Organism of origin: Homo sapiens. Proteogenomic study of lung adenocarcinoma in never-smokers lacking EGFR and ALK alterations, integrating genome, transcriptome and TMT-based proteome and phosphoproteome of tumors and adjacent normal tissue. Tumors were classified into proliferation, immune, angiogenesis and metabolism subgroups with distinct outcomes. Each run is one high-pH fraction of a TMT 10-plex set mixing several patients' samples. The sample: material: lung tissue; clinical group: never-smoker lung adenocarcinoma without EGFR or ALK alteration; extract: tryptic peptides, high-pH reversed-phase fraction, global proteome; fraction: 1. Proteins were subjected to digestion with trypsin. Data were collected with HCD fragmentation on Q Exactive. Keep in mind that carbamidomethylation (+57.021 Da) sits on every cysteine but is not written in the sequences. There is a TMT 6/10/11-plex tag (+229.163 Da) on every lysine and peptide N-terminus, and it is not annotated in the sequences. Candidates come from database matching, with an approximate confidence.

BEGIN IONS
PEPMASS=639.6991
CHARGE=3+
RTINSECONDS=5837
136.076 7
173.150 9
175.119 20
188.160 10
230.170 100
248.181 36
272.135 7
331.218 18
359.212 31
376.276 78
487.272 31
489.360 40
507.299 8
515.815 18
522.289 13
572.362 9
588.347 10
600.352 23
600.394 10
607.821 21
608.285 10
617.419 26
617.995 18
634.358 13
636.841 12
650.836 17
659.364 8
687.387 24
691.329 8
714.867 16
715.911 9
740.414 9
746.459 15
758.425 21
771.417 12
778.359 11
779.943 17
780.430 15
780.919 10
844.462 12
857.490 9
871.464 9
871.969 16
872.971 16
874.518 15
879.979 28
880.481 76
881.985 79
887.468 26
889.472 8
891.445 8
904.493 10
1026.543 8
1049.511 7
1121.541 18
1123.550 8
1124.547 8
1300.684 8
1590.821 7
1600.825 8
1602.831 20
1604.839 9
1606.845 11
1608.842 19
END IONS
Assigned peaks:
| m/z | ion |
|---|---|
| 230.170 | cleaved tag |
| 331.218 | a1 |
| 359.212 | b1 |
| 376.276 | y1 |
| 487.272 | b2 |
| 489.360 | y2 |
| 507.299 | y6-17^2 |
| 515.815 | y6^2 |
| 522.289 | b7^2 |
| 572.362 | a3 |
| 600.352 | b3 |
| 600.394 | y3-17 |
| 617.419 | y3 |
| 650.836 | b9^2 |
| 659.364 | y9^2 |
| 687.387 | b4 |
| 714.867 | b10^2 |
| 715.911 | y10^2 |
| 740.414 | b5-18 |
| 746.459 | y4 |
| 758.425 | b5 |
| 771.417 | b11^2 |
| 779.943 | y11^2 |
| 857.490 | y5-17 |
| 874.518 | y5 |
| 887.468 | b6 |
| 1026.543 | b7-17 |
Peptide: EQLSAERQEQIK
ID confidence: 99%
Mods: only the fixed ones
Precursor error: +1.1 ppm
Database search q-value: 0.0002
Species: Homo sapiens
Neutral mass: 1916.075 Da